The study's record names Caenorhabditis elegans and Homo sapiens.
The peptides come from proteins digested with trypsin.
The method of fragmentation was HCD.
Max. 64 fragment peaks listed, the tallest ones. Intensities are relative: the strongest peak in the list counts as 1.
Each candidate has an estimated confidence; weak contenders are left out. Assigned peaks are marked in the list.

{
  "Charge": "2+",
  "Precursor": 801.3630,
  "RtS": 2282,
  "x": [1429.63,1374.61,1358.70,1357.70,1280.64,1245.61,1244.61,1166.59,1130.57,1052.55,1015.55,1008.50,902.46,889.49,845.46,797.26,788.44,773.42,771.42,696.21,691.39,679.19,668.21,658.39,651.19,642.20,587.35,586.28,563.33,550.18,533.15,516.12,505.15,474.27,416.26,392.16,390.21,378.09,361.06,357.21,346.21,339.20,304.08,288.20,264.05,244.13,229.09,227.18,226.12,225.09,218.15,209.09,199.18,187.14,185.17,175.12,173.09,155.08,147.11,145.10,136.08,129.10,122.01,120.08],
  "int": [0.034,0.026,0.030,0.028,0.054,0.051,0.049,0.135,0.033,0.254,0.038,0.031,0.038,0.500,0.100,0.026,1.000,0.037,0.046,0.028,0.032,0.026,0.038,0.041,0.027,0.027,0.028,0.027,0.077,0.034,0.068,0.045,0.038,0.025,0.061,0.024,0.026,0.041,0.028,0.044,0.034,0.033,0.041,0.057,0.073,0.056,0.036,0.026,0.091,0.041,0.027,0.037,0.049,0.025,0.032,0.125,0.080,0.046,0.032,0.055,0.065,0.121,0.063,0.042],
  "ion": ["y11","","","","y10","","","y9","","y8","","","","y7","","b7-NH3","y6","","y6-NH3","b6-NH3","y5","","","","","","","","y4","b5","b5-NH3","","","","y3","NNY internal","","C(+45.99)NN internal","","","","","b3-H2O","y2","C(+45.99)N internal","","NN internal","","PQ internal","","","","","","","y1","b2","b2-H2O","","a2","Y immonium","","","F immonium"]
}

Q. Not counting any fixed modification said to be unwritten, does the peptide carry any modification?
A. Yes, specifically methylthio (MMTS) blocking on C3.

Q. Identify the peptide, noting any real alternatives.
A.
1. ATC(+45.99)NNYTPQFQLR 0.99

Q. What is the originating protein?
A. Keratinocyte proline-rich protein (KPRP, Q5T749, Homo sapiens), residues 199 to 211.